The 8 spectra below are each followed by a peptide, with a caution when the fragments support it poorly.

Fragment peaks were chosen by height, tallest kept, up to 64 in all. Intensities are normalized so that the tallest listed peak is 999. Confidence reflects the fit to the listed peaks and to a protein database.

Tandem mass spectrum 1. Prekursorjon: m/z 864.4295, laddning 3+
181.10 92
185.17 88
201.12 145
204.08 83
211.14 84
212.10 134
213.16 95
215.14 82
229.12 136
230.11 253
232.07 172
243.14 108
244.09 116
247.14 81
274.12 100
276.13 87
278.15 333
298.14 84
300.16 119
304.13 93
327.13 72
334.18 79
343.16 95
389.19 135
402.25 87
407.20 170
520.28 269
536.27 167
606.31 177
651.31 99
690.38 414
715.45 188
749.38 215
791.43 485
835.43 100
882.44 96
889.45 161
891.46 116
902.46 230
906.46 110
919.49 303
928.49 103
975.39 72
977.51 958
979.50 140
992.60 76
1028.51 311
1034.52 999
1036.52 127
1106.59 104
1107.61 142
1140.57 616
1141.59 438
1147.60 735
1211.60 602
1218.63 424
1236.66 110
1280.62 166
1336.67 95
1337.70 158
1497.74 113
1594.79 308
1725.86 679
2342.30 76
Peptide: IDNQRQKLGDSVEME(cam)IASMLEK
P(correct): 20%
Other possibilities: IDNQRQKLGDSVEM(cam)EIASMLEK (5%); IDNQRQK(cam)LGDSVEMEIASMLEK (5%)
Fragment annotation for the leading candidate:
181.10 92 ?
185.17 88 ?
201.12 145 a(2)
204.08 83 ?
211.14 84 ?
212.10 134 ?
213.16 95 ?
215.14 82 ?
229.12 136 b(2)
230.11 253 ?
232.07 172 ?
243.14 108 ?
244.09 116 ?
247.14 81 ?
274.12 100 ?
276.13 87 ?
278.15 333 ?
298.14 84 ?
300.16 119 ?
304.13 93 ?
327.13 72 ?
334.18 79 ?
343.16 95 b(3)
389.19 135 ?
402.25 87 ?
407.20 170 ?
520.28 269 y(4)
536.27 167 ?
606.31 177 ?
651.31 99 ?
690.38 414 ?
715.45 188 ?
749.38 215 ?
791.43 485 y(7)
835.43 100 ?
882.44 96 ?
889.45 161 ?
891.46 116 ?
902.46 230 ?
906.46 110 ?
919.49 303 ?
928.49 103 ?
975.39 72 ?
977.51 958 y(8)
979.50 140 ?
992.60 76 ?
1028.51 311 ?
1034.52 999 ?
1036.52 127 b(18)++
1106.59 104 ?
1107.61 142 ?
1140.57 616 ?
1141.59 438 ?
1147.60 735 ?
1211.60 602 ?
1218.63 424 ?
1236.66 110 ?
1280.62 166 ?
1336.67 95 y(11)
1337.70 158 b(12)-NH3
1497.74 113 ?
1594.79 308 ?
1725.86 679 ?
2342.30 76 ?

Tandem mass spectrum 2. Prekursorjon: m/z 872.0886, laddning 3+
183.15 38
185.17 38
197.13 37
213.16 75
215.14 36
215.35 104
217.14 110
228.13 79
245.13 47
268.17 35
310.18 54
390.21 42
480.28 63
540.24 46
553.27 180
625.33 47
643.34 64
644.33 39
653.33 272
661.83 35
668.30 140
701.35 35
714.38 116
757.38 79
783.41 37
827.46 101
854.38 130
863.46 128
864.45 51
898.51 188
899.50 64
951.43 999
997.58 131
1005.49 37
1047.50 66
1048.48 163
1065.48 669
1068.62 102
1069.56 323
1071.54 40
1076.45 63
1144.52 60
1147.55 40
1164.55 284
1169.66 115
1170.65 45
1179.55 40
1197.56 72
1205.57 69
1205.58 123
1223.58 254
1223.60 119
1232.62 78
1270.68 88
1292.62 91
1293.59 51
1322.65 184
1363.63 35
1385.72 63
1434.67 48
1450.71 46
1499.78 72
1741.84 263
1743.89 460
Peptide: SDLSHLPISDTGVQVNPWDYSQR
P(correct): 99%
Other possibilities: n/a
PTMs: none
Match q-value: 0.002
Taxon: Danio rerio
Fragment annotation:
183.15 38 ?
185.17 38 ?
197.13 37 ?
213.16 75 ?
215.14 36 ?
215.35 104 ?
217.14 110 ?
228.13 79 int. VQ
245.13 47 ?
268.17 35 ?
310.18 54 ?
390.21 42 y(3)
480.28 63 ?
540.24 46 b(5)
553.27 180 y(4)
625.33 47 a(6)
643.34 64 ?
644.33 39 ?
653.33 272 b(6)
661.83 35 b(13)++
668.30 140 y(5)
701.35 35 ?
714.38 116 ?
757.38 79 ?
783.41 37 ?
827.46 101 ?
854.38 130 y(6)
863.46 128 b(8)
864.45 51 ?
898.51 188 ?
899.50 64 ?
951.43 999 y(7)
997.58 131 ?
1005.49 37 ?
1047.50 66 ?
1048.48 163 ?
1065.48 669 y(8)
1068.62 102 ?
1069.56 323 ?
1071.54 40 ?
1076.45 63 ?
1144.52 60 ?
1147.55 40 b(21)-H2O++
1164.55 284 y(9)
1169.66 115 ?
1170.65 45 ?
1179.55 40 ?
1197.56 72 ?
1205.57 69 ?
1205.58 123 b(12)-H2O
1223.58 254 b(12)
1223.60 119 ?
1232.62 78 ?
1270.68 88 ?
1292.62 91 y(10)
1293.59 51 ?
1322.65 184 b(13)
1363.63 35 ?
1385.72 63 ?
1434.67 48 ?
1450.71 46 b(14)
1499.78 72 ?
1741.84 263 ?
1743.89 460 ?

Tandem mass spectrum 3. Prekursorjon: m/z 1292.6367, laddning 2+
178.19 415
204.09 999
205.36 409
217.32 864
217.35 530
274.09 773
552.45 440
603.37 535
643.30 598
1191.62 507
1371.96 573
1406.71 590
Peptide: DDAVELIEYEGSAEGLIQSFIER via the M+1 peak
P(correct): 30%
Other possibilities: n/a
Fragment annotation:
178.19 415 ?
204.09 999 ?
205.36 409 ?
217.32 864 ?
217.35 530 ?
274.09 773 ?
552.45 440 ?
603.37 535 ?
643.30 598 b(6)
1191.62 507 y(10)
1371.96 573 ?
1406.71 590 y(13)

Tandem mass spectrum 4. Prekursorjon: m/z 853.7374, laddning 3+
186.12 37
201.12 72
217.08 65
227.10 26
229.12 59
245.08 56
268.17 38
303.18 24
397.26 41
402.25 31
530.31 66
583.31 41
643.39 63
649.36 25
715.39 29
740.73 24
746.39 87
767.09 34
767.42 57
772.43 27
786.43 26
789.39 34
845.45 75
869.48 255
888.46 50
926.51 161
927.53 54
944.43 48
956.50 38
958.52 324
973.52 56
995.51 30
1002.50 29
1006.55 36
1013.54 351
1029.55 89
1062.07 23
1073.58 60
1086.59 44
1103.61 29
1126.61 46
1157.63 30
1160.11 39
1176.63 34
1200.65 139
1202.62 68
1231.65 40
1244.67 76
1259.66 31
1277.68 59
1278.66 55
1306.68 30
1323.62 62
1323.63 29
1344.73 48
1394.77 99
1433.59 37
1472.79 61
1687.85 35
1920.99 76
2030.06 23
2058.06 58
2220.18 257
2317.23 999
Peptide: GTNLEDSNLGADMDISGPELQVQR
P(correct): 40%
Other possibilities: n/a
Fragment annotation:
186.12 37 ?
201.12 72 ?
217.08 65 ?
227.10 26 ?
229.12 59 ?
245.08 56 ?
268.17 38 ?
303.18 24 y(2)
397.26 41 ?
402.25 31 y(3)
530.31 66 y(4)
583.31 41 ?
643.39 63 y(5)
649.36 25 ?
715.39 29 ?
740.73 24 ?
746.39 87 ?
767.09 34 ?
767.42 57 ?
772.43 27 y(6)
786.43 26 ?
789.39 34 ?
845.45 75 ?
869.48 255 y(7)
888.46 50 ?
926.51 161 y(8)
927.53 54 ?
944.43 48 b(9)
956.50 38 ?
958.52 324 ?
973.52 56 ?
995.51 30 ?
1002.50 29 ?
1006.55 36 ?
1013.54 351 y(9)
1029.55 89 ?
1062.07 23 ?
1073.58 60 ?
1086.59 44 ?
1103.61 29 ?
1126.61 46 y(10)
1157.63 30 ?
1160.11 39 ?
1176.63 34 ?
1200.65 139 ?
1202.62 68 ?
1231.65 40 ?
1244.67 76 ?
1259.66 31 ?
1277.68 59 ?
1278.66 55 ?
1306.68 30 ?
1323.62 62 ?
1323.63 29 ?
1344.73 48 ?
1394.77 99 ?
1433.59 37 b(14)
1472.79 61 ?
1687.85 35 ?
1920.99 76 ?
2030.06 23 ?
2058.06 58 ?
2220.18 257 ?
2317.23 999 ?

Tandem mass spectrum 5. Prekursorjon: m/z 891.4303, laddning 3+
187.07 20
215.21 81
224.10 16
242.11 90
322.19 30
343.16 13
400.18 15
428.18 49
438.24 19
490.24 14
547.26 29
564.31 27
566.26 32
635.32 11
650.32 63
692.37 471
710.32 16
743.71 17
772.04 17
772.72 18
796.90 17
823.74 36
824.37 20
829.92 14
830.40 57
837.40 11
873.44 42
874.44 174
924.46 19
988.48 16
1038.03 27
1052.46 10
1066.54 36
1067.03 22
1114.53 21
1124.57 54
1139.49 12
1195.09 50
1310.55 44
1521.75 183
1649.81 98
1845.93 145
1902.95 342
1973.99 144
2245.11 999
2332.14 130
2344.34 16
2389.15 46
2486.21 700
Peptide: GEPGSP(ox)GTAGPVGAP(ox)GPNGPSGAVGRP(ox)GNR
P(correct): 30%
Other possibilities: n/a
Fragment annotation:
187.07 20 b(2)
215.21 81 ?
224.10 16 int. PGS-H2O
242.11 90 int. PGS
322.19 30 ?
343.16 13 int. P(ox)GTA
400.18 15 a(5)
428.18 49 b(5)
438.24 19 int. PVGAP(ox)
490.24 14 ?
547.26 29 ?
564.31 27 ?
566.26 32 ?
635.32 11 ?
650.32 63 ?
692.37 471 ?
710.32 16 ?
743.71 17 ?
772.04 17 ?
772.72 18 ?
796.90 17 y(17)++
823.74 36 ?
824.37 20 ?
829.92 14 ?
830.40 57 ?
837.40 11 ?
873.44 42 ?
874.44 174 ?
924.46 19 ?
988.48 16 ?
1038.03 27 y(23)++
1052.46 10 ?
1066.54 36 y(24)++
1067.03 22 ?
1114.53 21 ?
1124.57 54 ?
1139.49 12 ?
1195.09 50 y(27)++
1310.55 44 ?
1521.75 183 y(16)
1649.81 98 y(18)
1845.93 145 y(20)
1902.95 342 y(21)
1973.99 144 y(22)
2245.11 999 y(25)
2332.14 130 y(26)
2344.34 16 ?
2389.15 46 y(27)
2486.21 700 y(28)

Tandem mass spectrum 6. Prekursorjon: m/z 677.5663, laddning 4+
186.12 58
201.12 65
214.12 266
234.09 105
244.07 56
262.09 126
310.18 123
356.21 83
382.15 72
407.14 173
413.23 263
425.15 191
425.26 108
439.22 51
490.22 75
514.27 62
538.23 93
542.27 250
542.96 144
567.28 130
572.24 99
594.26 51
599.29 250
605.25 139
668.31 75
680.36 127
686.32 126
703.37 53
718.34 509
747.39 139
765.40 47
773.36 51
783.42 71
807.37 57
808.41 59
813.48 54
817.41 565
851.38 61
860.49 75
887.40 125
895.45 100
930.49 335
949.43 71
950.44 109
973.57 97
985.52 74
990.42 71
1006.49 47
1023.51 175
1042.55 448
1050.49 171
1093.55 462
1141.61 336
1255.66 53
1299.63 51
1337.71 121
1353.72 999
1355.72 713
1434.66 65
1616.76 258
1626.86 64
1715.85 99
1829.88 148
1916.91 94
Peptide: not identified

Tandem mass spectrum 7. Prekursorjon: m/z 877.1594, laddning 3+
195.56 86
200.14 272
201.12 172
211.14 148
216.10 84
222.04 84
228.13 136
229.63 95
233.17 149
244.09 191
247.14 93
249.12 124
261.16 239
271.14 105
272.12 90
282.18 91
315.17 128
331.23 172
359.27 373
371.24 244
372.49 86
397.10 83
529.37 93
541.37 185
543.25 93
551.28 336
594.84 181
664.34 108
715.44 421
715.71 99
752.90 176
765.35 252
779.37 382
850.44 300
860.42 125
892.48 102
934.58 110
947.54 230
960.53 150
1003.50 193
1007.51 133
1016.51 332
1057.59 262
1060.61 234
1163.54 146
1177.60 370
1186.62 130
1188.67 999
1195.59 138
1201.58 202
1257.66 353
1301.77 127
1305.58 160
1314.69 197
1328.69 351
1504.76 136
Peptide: AAQIELLHALAGIAAEN(deam)NLGEGILVK
P(correct): 50%
Other possibilities: AAQIELLHALAGIAAENN(deam)LGEGILVK (35%)
Taxon: Danio rerio
Fragment annotation for the leading candidate:
195.56 86 ?
200.14 272 ?
201.12 172 ?
211.14 148 ?
216.10 84 ?
222.04 84 ?
228.13 136 ?
229.63 95 ?
233.17 149 ?
244.09 191 int. GEG
247.14 93 ?
249.12 124 ?
261.16 239 ?
271.14 105 b(3)
272.12 90 ?
282.18 91 ?
315.17 128 ?
331.23 172 ?
359.27 373 y(3)
371.24 244 ?
372.49 86 ?
397.10 83 ?
529.37 93 y(5)
541.37 185 ?
543.25 93 ?
551.28 336 ?
594.84 181 b(12)++
664.34 108 ?
715.44 421 y(7)
715.71 99 ?
752.90 176 ?
765.35 252 ?
779.37 382 ?
850.44 300 ?
860.42 125 ?
892.48 102 ?
934.58 110 ?
947.54 230 b(9)
960.53 150 ?
1003.50 193 ?
1007.51 133 ?
1016.51 332 ?
1057.59 262 y(10)
1060.61 234 b(10)
1163.54 146 ?
1177.60 370 ?
1186.62 130 y(11)
1188.67 999 b(12)
1195.59 138 ?
1201.58 202 ?
1257.66 353 y(12)
1301.77 127 b(13)
1305.58 160 ?
1314.69 197 ?
1328.69 351 y(13)
1504.76 136 ?

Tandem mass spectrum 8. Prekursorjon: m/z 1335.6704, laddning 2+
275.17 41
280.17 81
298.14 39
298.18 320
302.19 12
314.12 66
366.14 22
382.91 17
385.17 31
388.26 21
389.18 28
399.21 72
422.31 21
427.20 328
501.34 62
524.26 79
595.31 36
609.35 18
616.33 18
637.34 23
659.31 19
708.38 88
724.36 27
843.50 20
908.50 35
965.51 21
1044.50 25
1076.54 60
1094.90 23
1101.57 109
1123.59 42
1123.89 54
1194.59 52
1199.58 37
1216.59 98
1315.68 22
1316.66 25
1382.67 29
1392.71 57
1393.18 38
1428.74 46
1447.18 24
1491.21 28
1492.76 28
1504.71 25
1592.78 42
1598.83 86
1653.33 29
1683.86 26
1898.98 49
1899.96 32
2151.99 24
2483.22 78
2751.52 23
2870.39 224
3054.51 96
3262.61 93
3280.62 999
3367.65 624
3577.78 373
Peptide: GEVAYHDYHGILVDEEENVLIQK
P(correct): 90%
Other possibilities: n/a
PTMs: none
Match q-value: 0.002
Taxon: Danio rerio
Fragment annotation:
275.17 41 y(2)
280.17 81 ?
298.14 39 ?
298.18 320 ?
302.19 12 ?
314.12 66 ?
366.14 22 ?
382.91 17 ?
385.17 31 ?
388.26 21 y(3)
389.18 28 ?
399.21 72 ?
422.31 21 ?
427.20 328 ?
501.34 62 y(4)
524.26 79 ?
595.31 36 ?
609.35 18 ?
616.33 18 ?
637.34 23 ?
659.31 19 ?
708.38 88 ?
724.36 27 ?
843.50 20 y(7)
908.50 35 ?
965.51 21 ?
1044.50 25 ?
1076.54 60 ?
1094.90 23 ?
1101.57 109 y(9)
1123.59 42 ?
1123.89 54 ?
1194.59 52 ?
1199.58 37 y(10)-NH3
1216.59 98 y(10)
1315.68 22 y(11)
1316.66 25 ?
1382.67 29 ?
1392.71 57 ?
1393.18 38 ?
1428.74 46 y(12)
1447.18 24 ?
1491.21 28 ?
1492.76 28 ?
1504.71 25 ?
1592.78 42 ?
1598.83 86 y(14)
1653.33 29 ?
1683.86 26 ?
1898.98 49 y(16)
1899.96 32 ?
2151.99 24 b(19)-H2O
2483.22 78 ?
2751.52 23 ?
2870.39 224 ?
3054.51 96 ?
3262.61 93 ?
3280.62 999 ?
3367.65 624 ?
3577.78 373 ?

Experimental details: Derived from Danio rerio. Digestion: trypsin. Mass spectrometer: Q Exactive HF. Fragment peaks have been charge-reduced to 1+ wherever their charge could be determined.